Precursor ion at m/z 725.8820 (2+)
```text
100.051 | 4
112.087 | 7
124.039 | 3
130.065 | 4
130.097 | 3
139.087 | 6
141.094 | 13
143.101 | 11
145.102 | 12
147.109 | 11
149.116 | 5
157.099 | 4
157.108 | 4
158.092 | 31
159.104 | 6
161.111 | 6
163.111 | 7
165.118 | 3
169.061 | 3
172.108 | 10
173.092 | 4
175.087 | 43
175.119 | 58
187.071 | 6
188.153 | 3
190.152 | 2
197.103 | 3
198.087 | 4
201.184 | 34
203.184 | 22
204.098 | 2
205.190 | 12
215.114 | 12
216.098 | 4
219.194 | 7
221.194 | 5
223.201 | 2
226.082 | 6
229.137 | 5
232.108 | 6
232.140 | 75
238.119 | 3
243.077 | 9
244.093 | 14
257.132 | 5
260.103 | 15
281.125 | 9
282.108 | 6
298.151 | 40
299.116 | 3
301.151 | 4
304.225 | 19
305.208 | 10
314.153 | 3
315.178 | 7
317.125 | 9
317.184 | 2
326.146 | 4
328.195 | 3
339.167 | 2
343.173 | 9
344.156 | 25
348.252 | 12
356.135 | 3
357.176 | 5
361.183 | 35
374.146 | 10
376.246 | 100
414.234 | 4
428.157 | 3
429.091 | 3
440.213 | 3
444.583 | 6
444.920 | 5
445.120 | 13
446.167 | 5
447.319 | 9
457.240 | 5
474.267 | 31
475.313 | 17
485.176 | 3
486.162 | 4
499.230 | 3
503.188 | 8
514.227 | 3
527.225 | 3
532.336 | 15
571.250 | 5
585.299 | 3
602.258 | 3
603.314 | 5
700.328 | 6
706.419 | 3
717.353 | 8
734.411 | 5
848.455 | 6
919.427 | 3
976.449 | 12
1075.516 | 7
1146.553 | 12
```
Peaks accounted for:
- Imm-R-NH3, 112.087
- int(VG), 157.099
- y1-H2O, 157.108
- y1-NH3, 158.092
- int(EG-H2O), 169.061
- y1, 175.119
- int(EG), 187.071
- y2-NH3, 215.114
- int(NE-CO), 216.098
- int(NE-H2O), 226.082
- int(GW[Oxidation]-CO), 232.108
- y2, 232.140
- int(NE), 244.093
- int(GW[Oxidation]), 260.103
- tag ion, 305.208
- int(W[Oxidation]N), 317.125
- int(NEL-H2O), 339.167
- y3-H2O, 343.173
- y3-NH3, 344.156
- a1, 348.252
- int(NEL), 357.176
- y3, 361.183
- int(GW[Oxidation]N), 374.146
- b1, 376.246
- int(W[Oxidation]NE-H2O), 428.157
- int(W[Oxidation]NE), 446.167
- a2, 447.319
- y4-NH3, 457.240
- y4, 474.267
- int(GW[Oxidation]NE), 503.188
- b3, 532.336
- y5-H2O, 585.299
- y5, 603.314
- y6-NH3, 700.328
- a4, 706.419
- y6, 717.353
- b4, 734.411
- b5, 848.455
- y7, 919.427
- y8, 976.449
- y9, 1075.516
Candidate: [iTRAQ8plex]-AVGW[Oxidation]NELEGR 90%
Modified residues: an iTRAQ 8-plex tag on the N-terminus and oxidation on W4
Formula: C56[13C]7H99N18[15N]O20
Matched intensity: 57%
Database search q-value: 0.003
Protein match: Pterin-4-alpha-carbinolamine dehydratase (Pcbd1, P61459)
Position in protein: 22-31

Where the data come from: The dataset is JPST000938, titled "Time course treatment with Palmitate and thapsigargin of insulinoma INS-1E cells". Material from Rattus rattus was analysed. Sample details: material: INS-1E insulinoma cells; strain: INS-1E. Protein cleavage by trypsin. Measured on LTQ Orbitrap Velos (HCD).